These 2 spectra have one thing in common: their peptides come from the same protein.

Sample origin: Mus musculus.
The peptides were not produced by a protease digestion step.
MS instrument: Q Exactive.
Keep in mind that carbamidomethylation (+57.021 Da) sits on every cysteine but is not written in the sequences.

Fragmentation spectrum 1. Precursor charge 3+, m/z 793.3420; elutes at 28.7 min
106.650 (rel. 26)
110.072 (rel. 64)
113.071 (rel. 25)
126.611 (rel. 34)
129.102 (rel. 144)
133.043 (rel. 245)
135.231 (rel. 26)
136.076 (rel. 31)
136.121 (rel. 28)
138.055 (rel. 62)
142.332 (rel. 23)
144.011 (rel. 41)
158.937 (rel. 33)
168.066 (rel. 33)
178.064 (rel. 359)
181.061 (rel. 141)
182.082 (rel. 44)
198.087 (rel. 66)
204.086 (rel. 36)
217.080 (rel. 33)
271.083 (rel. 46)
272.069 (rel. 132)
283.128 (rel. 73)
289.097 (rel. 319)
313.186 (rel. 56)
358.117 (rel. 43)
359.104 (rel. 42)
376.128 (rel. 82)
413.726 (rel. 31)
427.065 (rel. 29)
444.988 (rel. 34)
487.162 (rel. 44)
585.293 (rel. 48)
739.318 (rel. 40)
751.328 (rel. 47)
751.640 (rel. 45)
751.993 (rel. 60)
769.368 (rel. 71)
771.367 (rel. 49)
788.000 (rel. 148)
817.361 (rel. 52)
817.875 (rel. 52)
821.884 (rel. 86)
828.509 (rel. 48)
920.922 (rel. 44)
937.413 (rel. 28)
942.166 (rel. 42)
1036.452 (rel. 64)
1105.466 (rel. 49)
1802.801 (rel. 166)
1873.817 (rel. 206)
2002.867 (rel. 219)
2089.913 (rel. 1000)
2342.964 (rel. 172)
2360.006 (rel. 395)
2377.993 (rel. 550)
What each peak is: {"y1": 182.082, "y2": 283.128, "y5": 585.293, "y7": 769.368, "y13++": 771.367, "y14++": 821.884, "y15": 1802.801, "y16": 1873.817, "y16++": 937.413, "y17": 2002.867, "y18": 2089.913, "b2": 289.097, "b3": 376.128, "y18-H2O++": 1036.452, "b2-H2O": 271.083, "b2-NH3": 272.069, "b3-H2O": 358.117, "b3-NH3": 359.104, "b4-H2O": 487.162, "a1": 133.043, "precursor": 2377.993, "internal-SE": 217.080, "internal-PSK": 313.186, "imm(H)": 110.072, "imm(Y)": 136.076}
Best hit: CQSEACTTHTRYNPSKSSTY
Confidence in the match: 99%

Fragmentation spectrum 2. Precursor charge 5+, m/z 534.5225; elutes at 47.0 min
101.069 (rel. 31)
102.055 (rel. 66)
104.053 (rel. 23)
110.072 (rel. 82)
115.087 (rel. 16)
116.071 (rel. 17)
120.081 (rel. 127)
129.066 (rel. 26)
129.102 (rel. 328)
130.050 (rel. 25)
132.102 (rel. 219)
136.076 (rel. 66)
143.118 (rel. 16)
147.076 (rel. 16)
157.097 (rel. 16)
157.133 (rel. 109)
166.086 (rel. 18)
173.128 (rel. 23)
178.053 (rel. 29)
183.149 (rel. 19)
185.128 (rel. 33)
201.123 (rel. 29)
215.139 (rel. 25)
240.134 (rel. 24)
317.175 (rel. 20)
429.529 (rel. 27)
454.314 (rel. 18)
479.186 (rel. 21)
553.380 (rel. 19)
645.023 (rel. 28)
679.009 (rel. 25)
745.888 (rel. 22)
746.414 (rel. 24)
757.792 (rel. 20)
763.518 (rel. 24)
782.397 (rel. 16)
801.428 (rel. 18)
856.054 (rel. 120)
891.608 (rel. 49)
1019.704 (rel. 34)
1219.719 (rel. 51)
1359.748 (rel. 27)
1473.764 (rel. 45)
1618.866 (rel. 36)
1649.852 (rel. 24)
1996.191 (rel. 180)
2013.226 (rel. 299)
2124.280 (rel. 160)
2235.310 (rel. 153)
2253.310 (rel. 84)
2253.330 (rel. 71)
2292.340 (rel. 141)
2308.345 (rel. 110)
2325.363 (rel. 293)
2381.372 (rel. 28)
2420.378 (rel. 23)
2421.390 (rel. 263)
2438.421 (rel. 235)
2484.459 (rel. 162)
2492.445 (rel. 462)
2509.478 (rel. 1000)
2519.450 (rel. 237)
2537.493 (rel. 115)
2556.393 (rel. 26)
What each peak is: {"y1": 132.102, "y14": 1649.852, "y21": 2484.459, "b2": 185.128, "b4": 454.314, "b5": 553.380, "b7": 763.518, "b8": 891.608, "b9": 1019.704, "b17": 1996.191, "b18": 2124.280, "b19": 2253.330, "b20": 2381.372, "b21": 2438.421, "b21++": 1219.719, "b22": 2537.493, "b19-H2O": 2235.310, "b21-H2O": 2420.378, "b21-NH3": 2421.390, "b22-H2O": 2519.450, "a2": 157.133, "a22": 2509.478, "imm(E)": 102.055, "imm(M)": 104.053}
Best hit: ALIRVPLKKMKSIRETMKEQGVL
Confidence in the match: 99%

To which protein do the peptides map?
Gastricsin (Pgc, Q9D7R7).

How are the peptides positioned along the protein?
ALIRVPLKKMKSIRETMKEQGVL (17-39), CQSEACTTHTRYNPSKSSTY (107-126).

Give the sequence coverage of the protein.
In residues: 43 of 392, or 11%.